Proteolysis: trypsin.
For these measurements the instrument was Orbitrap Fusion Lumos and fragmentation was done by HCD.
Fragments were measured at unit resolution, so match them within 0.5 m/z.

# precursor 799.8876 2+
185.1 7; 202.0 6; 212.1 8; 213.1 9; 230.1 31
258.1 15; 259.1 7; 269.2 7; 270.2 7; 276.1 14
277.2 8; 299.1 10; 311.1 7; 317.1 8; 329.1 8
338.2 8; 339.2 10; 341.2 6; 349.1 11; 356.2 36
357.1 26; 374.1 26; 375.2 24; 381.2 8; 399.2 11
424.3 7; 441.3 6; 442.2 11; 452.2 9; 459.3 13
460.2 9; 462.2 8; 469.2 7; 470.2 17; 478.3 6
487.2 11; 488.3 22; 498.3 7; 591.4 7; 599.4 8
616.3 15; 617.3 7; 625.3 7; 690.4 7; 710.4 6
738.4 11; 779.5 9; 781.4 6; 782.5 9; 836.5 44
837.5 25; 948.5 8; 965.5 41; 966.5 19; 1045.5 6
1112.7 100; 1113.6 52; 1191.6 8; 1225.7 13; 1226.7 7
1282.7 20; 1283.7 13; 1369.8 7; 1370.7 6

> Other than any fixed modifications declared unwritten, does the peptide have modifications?
No, nothing to report.

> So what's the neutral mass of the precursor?
First m/z − 1.00728, then × 2: 1597.761 Da.

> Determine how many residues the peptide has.
Number of residues: 14.

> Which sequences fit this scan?
DNSGIFEGYQLVEK
Match probability: 0.99

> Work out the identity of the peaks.
1112.7 (y9) | 1113.6 (y9 M+1) | 836.5 (y7) | 965.5 (y8) | 356.2 (b4-H2O) | 230.1 (b2) | 374.1 (b4) | 837.5 (y7 M+1) | 375.2 (y3) | 488.3 (y4) | 1282.7 (y11) | 966.5 (y8 M+1) | 470.2 (b5-NH3) | 258.1 (y2-H2O) | 616.3 (b6-H2O or y5) | 276.1 (y2) | 459.3 (a5) | 1283.7 (y11 M+1) | 1225.7 (y10) | 487.2 (b5) | 299.1 (b3-H2O) | 213.1 (b2-NH3) | 779.5 (y6) | 317.1 (b3) | 599.4 (y5-NH3) | 948.5 (y8-NH3) | 212.1 (b2-H2O) | 1369.8 (y12) | 1226.7 (y10 M+1) | 469.2 (b5-H2O) | 202.0 (a2) | 1370.7 (y12 M+1)

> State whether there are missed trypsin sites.
Missed cleavages: none.

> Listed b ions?
b2, b3, b4 and b5.

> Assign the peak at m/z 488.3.
Identity of m/z 488.3: y4 - the last 4 residues (LVEK), charge 1+.